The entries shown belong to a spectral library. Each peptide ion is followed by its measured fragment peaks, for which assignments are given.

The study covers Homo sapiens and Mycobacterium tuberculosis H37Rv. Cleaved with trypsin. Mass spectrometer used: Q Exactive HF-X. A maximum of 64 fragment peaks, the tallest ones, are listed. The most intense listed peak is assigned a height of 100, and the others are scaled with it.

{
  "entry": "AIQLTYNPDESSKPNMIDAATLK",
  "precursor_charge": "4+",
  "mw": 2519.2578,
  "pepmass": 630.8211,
  "mzs": [129.102, 136.075, 120.081, 157.133, 1073.565, 147.112, 110.071, 313.186, 101.071, 185.128, 858.926, 130.086, 213.087, 618.344, 260.196, 244.165, 503.318, 572.953, 175.119, 810.395, 159.091, 242.149, 130.065, 102.055, 752.887, 237.123, 201.123, 612.360, 342.128, 216.134, 325.186, 785.487, 185.092, 688.364, 197.128, 743.880, 173.128, 278.113, 212.103, 731.429, 214.154, 185.165, 644.287, 333.188, 371.200, 189.087, 361.244, 265.117, 170.060, 326.170, 187.144, 601.332, 199.071, 849.919, 509.307, 245.076, 862.475, 559.294, 976.512, 343.196, 115.086, 104.053, 215.139, 173.092],
  "intensities": [100, 66, 63, 61, 51, 34, 30, 25, 25, 23, 22, 21, 21, 20, 17, 16, 16, 15, 15, 15, 15, 14, 14, 13, 12, 12, 12, 11, 11, 10, 10, 10, 10, 10, 10, 10, 9, 9, 9, 9, 8, 8, 8, 8, 8, 7, 7, 6, 6, 6, 6, 6, 6, 6, 6, 6, 6, 6, 6, 5, 5, 5, 5, 5],
  "ann": ["y1-H2O", "imm Y", "", "a2", "y10", "y1", "", "b3", "imm Q", "b2", "y16^2", "y1-NH3", "internal-PD", "y6", "y2", "", "y5", "y16^3", "", "y15^2", "", "internal-IQ", "", "imm E", "y14^2", "internal-TY-CO", "", "", "internal-PDE", "internal-SK", "internal-QLT-H2O", "", "internal-PD-CO", "y13^2", "internal-LT-H2O", "y14-H2O^2", "", "internal-YN", "internal-NP", "y7", "internal-IQ-CO", "", "internal-PDESSK", "", "", "", "y3", "internal-TY", "", "", "internal-LT-CO", "y11^2", "", "y16-H2O^2", "b5-H2O", "internal-DE", "y8", "", "y9", "internal-QLT", "", "imm M", "internal-LT", "internal-AT"]
}
Conf.: 99%